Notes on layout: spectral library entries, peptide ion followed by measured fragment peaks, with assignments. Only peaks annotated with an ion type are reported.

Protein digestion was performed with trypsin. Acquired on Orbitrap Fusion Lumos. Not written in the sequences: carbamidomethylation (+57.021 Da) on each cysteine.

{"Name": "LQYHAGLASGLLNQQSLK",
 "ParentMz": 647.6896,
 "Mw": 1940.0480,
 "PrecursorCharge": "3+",
 "peak_list": [[101.071, 141, "Imm-Q"], [110.071, 78, "Imm-H"], [129.102, 145, "y1-H2O"], [130.086, 75, "y1-NH3"], [147.113, 176, "y1"], [157.133, 63, "internal-LA-CO"], [183.113, 49, "internal-SL-H2O"], [185.128, 61, "internal-LA"], [201.123, 454, "internal-SL"], [214.155, 55, "a2"], [225.122, 59, "b2-NH3"], [242.150, 167, "b2"], [243.110, 66, "internal-NQ"], [258.143, 52, "internal-SGL"], [260.196, 59, "y2"], [301.130, 68, "internal-YH"], [313.188, 291, "internal-AGLA"], [347.229, 181, "y3"], [371.169, 69, "internal-NQQ"], [429.189, 52, "internal-QYH"], [458.196, 46, "internal-NQQS"], [458.264, 104, "y4-NH3"], [475.288, 145, "y4"], [585.329, 67, "y5-H2O"], [586.320, 149, "y5-NH3"], [603.346, 175, "y5"], [613.312, 227, "b5"], [670.330, 178, "b6"], [700.356, 242, "y6-NH3"], [717.389, 999, "y6"], [755.419, 175, "a7"], [783.416, 324, "b7"], [813.448, 114, "y7-NH3"], [826.461, 46, "a8"], [830.473, 837, "y7"], [854.453, 251, "b8"], [923.478, 121, "b9-H2O"], [943.555, 74, "y8"], [980.494, 445, "b10-H2O"], [998.503, 622, "b10"], [1083.591, 120, "a11"], [1087.617, 86, "y10"], [1093.579, 57, "b11-H2O"], [1111.589, 342, "b11"]]}
Match confidence: 99%